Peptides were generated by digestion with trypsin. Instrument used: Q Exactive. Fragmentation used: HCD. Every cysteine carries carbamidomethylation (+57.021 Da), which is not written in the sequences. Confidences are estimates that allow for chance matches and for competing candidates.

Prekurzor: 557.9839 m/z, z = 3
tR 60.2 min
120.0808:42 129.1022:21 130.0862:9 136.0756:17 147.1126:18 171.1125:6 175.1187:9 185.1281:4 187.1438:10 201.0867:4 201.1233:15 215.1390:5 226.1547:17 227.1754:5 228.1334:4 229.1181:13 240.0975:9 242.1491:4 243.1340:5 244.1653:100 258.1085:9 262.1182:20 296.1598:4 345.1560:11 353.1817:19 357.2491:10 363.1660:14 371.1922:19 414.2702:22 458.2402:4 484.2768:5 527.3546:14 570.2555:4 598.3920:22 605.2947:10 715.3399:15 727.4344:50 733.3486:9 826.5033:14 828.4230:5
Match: FNTIEQLVEAIGLPK
Probability: 99%
Calculated monoisotopic mass: 1670.9243 Da | Intensity explained: 93% | Bond coverage: 12 of 14
Annotated peaks:
mz,ion
147.1126,y(1)
244.1653,y(2)
357.2491,y(3)
414.2702,y(4)
527.3546,y(5)
598.3920,y(6)
727.4344,y(7)
826.5033,y(8)
262.1182,b(2)
363.1660,b(3)
605.2947,b(5)
733.3486,b(6)
129.1022,y(1)-H2O
130.0862,y(1)-NH3
226.1547,y(2)-H2O
345.1560,b(3)-H2O
458.2402,b(4)-H2O
715.3399,b(6)-H2O
828.4230,b(7)-H2O
171.1125,internal IG
185.1281,internal AI
187.1438,internal TI-CO
201.0867,internal EA
201.1233,internal VE-CO
215.1390,internal TI
229.1181,internal VE
240.0975,internal EQ-H2O
242.1491,internal QL
243.1340,internal IE
258.1085,internal EQ
353.1817,internal IEQ-H2O
371.1922,internal IEQ
484.2768,internal IEQL
120.0808,immonium F